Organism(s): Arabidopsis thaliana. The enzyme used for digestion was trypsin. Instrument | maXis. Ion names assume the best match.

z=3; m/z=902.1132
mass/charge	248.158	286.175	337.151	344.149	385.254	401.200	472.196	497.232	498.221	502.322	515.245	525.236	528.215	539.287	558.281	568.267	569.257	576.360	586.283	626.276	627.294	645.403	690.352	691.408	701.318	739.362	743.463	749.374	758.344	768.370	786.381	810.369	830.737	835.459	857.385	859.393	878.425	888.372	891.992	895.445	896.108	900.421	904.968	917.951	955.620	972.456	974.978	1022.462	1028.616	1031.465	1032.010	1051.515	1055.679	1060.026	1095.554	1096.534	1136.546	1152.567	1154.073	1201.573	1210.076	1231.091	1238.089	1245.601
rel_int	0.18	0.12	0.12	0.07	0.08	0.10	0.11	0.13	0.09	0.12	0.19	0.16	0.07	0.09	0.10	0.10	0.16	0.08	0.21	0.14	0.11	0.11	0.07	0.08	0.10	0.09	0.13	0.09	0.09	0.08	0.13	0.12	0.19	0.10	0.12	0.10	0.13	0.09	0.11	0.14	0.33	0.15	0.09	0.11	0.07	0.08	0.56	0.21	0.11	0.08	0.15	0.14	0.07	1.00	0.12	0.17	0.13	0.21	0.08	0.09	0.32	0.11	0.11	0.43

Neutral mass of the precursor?
Take the m/z, subtract 1.00728, multiply what remains by 3, and you get 2703.318 Da.

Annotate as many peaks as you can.
248.158 y2 | 286.175 b3 | 401.200 b4 | 497.232 b5-H2O | 498.221 b5-NH3 | 515.245 b5 | 568.267 y11++ | 569.257 b6-NH3 | 586.283 b6 | 626.276 b7-NH3 | 701.318 y7 | 739.362 b8-NH3 | 758.344 y8 | 830.737 y25+++ | 859.393 y9 | 896.108 p-H2O+++ | 917.951 y18++ | 974.978 y19++ | 1022.462 y10 | 1051.515 y21-NH3++ | 1060.026 y21++ | 1095.554 y22++ | 1152.567 y23++ | 1201.573 b12 | 1210.076 y24++ | 1245.601 y25++

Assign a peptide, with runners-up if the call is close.
TLADNAGLNAMEIIAALYTGHGSGN[+0.9840]TK
Estimated confidence: 0.95